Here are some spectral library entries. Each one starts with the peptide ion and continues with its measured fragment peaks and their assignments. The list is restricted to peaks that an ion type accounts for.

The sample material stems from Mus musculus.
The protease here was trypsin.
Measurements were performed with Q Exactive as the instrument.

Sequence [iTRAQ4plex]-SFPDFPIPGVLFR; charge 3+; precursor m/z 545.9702
120.081 : 100 = imm. F
145.108 : 10 = whole tag
155.082 : 11 = int(PG)
175.119 : 21 = y1
254.150 : 15 = int(PGV)
344.710 : 13 = y6++
379.209 : 17 = b2
591.290 : 68 = b4
591.360 : 22 = y5
688.414 : 92 = y6
710.365 : 16 = a5
738.358 : 56 = b5
Confidence: confident, 99%

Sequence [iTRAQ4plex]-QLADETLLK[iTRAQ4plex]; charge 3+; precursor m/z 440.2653
102.055 : 8 = imm. E
145.108 : 25 = whole tag
273.168 : 18 = b1
274.187 : 7 = y1-NH3
291.214 : 100 = y1
369.224 : 25 = b2-NH3
386.253 : 16 = b2
404.299 : 67 = y2
457.289 : 14 = b3
517.383 : 11 = y3
572.316 : 40 = b4
701.360 : 15 = b5
784.395 : 11 = b6-H2O
Confidence: confident, 99%